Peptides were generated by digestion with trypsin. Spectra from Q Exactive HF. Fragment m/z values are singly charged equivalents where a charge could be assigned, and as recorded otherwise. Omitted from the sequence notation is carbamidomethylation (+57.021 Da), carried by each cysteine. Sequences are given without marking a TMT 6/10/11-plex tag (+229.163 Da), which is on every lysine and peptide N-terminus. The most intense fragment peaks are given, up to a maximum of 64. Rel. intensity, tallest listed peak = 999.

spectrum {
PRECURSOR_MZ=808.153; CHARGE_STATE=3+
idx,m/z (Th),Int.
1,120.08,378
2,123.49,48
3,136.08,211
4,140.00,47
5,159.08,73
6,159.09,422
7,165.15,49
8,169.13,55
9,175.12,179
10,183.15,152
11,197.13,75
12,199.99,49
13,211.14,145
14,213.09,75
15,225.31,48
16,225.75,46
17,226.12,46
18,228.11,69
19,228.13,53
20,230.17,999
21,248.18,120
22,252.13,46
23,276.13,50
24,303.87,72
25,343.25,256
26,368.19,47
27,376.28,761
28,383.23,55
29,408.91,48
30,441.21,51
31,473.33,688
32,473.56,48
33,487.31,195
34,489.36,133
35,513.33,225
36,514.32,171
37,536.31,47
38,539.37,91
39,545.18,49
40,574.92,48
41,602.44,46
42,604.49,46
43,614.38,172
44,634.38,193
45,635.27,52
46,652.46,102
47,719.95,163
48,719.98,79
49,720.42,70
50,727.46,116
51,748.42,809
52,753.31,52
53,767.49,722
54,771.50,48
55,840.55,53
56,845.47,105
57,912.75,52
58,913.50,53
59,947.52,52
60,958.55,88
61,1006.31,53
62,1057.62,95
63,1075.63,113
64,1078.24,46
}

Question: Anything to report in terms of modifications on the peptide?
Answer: None to report.

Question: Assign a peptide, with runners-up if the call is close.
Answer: LPVIDPATGNVLYIITHK, confident, 99%

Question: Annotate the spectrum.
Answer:
136.08 immonium Y
230.17 whole tag
343.25 b1
376.28 y1
441.21 PATGN internal
513.33 y2
539.37 b3
614.38 y3
652.46 b4
727.46 y4
767.49 b5
840.55 y5
1075.63 b9-H2O

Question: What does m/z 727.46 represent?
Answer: m/z 727.46 represents y4, namely the last 4 residues (ITHK), charge 1+.